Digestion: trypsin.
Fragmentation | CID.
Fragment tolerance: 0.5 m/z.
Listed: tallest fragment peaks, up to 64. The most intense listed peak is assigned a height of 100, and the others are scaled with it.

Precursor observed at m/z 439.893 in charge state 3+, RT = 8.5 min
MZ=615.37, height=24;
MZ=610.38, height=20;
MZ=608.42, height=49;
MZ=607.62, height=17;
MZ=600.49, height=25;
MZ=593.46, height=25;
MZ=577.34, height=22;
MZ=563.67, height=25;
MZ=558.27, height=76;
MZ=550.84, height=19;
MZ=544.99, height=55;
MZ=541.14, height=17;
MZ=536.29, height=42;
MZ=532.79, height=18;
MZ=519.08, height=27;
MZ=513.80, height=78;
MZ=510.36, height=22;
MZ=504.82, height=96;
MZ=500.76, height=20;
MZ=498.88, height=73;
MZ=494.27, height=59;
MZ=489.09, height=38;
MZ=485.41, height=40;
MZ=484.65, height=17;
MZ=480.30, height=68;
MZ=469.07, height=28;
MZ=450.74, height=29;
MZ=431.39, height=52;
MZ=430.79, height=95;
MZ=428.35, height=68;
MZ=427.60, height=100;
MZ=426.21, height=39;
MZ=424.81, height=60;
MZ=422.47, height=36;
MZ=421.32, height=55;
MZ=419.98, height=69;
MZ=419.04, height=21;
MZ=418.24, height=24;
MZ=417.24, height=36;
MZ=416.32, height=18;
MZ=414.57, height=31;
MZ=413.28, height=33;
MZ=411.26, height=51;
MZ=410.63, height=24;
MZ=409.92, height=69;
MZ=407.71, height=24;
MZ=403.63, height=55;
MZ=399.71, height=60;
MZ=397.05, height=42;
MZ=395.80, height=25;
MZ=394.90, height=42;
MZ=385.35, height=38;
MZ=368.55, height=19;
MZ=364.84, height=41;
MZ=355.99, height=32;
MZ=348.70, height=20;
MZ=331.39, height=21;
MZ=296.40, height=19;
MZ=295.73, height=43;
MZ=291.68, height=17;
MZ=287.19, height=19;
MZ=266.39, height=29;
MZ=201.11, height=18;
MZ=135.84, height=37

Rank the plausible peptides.
TKTPGPGAQSAM[+15.9949]R
Estimated confidence: 98%

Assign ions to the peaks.
498.88 [b_11²⁺], 419.98 [b_9²⁺], 480.30 [y_4], 494.27 [y_10²⁺], 544.99 [y_11²⁺], 608.42 [y_5], 485.41 [b_5], 417.24 [y_8²⁺], 355.99 [b_8²⁺], 331.39 [b_3], 291.68 [b_6²⁺]

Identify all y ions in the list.
y4, y5, y8, y10 and y11.

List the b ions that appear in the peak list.
b3, b5, b6, b8, b9 and b11.

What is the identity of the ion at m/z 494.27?
m/z 494.27 = y_10²⁺; the last 10 residues (PGPGAQSAMR), charge 2+.